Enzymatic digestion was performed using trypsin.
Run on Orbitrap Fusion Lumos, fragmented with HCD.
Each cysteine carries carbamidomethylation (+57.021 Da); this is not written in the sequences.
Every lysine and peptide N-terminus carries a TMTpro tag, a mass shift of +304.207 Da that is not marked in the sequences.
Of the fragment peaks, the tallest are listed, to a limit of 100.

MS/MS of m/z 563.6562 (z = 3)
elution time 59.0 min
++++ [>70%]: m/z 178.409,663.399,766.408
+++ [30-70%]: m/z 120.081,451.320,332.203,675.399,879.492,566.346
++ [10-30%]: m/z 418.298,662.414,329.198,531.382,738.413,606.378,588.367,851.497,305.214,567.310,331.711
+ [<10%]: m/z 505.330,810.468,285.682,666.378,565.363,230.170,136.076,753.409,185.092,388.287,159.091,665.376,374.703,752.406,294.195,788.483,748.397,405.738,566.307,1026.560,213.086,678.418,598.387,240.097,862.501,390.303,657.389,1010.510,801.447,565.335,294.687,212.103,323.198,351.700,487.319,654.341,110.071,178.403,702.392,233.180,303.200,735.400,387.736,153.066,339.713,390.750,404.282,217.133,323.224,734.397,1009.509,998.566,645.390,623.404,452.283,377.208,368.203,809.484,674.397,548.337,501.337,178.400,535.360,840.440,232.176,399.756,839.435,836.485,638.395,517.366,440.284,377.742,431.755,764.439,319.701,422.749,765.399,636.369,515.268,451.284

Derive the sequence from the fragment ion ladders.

Neutral precursor mass: 1687.947 Da, from m/z 563.6562 at charge 3+.

y ions read from the C-terminal end; the starting point is water plus a proton (19.018):
y1 451.320: +432.302 = K(+304.21)
y2 566.346: +115.026 = D
y3 663.399: +97.053 = P
y4 810.468: +147.069 = F
Remainder from the last y ion to MH+: 878.49 = an unassigned stretch

Reading the b ions from the N-terminus, with a proton (1.007) as the start:
b1 418.298: +417.291 = L/I with the terminal +304.21
b2 505.330: +87.032 = S
b3 606.378: +101.048 = T
b4 766.408: +160.030 = C(+57.02)
b5 879.492: +113.084 = L/I
b6 1026.560: +147.068 = F
Mass difference, last b ion to MH+ minus H2O: 644.38 = an unassigned stretch

The matching sequence is LSTCIFPDK, which has a calculated mass of 1687.946 Da. Caveat: nothing in these steps tells L from I.

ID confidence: 99%
Annotated peaks:
m/z 451.320: y1
m/z 566.346: y2
m/z 663.399: y3
m/z 332.203: y3++
m/z 810.468: y4
m/z 405.738: y4++
m/z 418.298: b1
m/z 505.330: b2
m/z 606.378: b3
m/z 766.408: b4
m/z 879.492: b5
m/z 1026.560: b6
m/z 548.337: y2-H2O
m/z 645.390: y3-H2O
m/z 323.198: y3-H2O++
m/z 487.319: b2-H2O
m/z 588.367: b3-H2O
m/z 748.397: b4-H2O
m/z 390.303: a1
m/z 738.413: a4
m/z 851.497: a5
m/z 998.566: a6
m/z 185.092: int(PD-CO)
m/z 213.086: int(PD)
m/z 120.081: F immonium
m/z 305.214: cleaved tag